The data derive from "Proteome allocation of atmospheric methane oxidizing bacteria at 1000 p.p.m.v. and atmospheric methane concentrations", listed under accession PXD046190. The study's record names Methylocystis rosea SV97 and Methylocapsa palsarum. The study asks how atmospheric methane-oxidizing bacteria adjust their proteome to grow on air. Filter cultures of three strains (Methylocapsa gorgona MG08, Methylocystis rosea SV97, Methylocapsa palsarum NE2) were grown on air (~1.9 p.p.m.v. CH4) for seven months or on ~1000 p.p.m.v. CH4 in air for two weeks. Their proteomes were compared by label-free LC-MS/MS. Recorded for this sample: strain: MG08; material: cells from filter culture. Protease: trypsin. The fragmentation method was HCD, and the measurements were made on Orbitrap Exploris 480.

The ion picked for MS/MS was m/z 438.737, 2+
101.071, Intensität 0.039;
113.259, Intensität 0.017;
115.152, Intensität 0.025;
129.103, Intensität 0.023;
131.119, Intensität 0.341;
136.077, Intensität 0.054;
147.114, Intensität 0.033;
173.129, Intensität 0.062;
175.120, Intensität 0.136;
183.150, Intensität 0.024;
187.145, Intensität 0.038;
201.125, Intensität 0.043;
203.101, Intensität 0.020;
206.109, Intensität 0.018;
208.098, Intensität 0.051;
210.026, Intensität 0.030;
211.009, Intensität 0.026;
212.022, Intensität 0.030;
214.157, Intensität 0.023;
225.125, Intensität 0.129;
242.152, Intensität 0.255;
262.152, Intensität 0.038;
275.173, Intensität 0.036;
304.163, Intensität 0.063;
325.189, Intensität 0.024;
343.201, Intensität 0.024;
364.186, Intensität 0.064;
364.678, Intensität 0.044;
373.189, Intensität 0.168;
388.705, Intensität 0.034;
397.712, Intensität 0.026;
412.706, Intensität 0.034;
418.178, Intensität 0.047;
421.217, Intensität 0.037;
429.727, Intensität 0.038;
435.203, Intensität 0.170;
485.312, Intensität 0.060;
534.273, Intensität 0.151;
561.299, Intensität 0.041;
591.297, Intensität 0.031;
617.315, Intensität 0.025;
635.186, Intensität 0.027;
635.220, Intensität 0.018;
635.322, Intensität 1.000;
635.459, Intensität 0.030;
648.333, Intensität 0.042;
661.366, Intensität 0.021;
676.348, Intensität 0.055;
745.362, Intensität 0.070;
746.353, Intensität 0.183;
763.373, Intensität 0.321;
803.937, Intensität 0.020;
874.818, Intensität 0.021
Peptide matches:
1. LQTVMER - firm
Mods: none; Chemical formula: C36H65N11O12S; Intensity explained: 68%; Measured neutral mass: 875.459 Da; Order taken from the database: none
Fragment ions:
175.120 y_1+
304.163 y_2+
435.203 y_3+
534.273 y_4+
635.322 y_5+
763.373 y_6+
242.152 b_2+
343.201 b_3+
418.178 y_3-NH3+
617.315 y_5-H2O+
745.362 y_6-H2O+
746.353 y_6-NH3+
373.189 y_6-H2O++
225.125 b_2-NH3+
325.189 b_3-H2O+
214.157 a_2+
429.727 precursor-H2O++
173.129 int TV-CO
201.125 int TV
101.071 immonium Q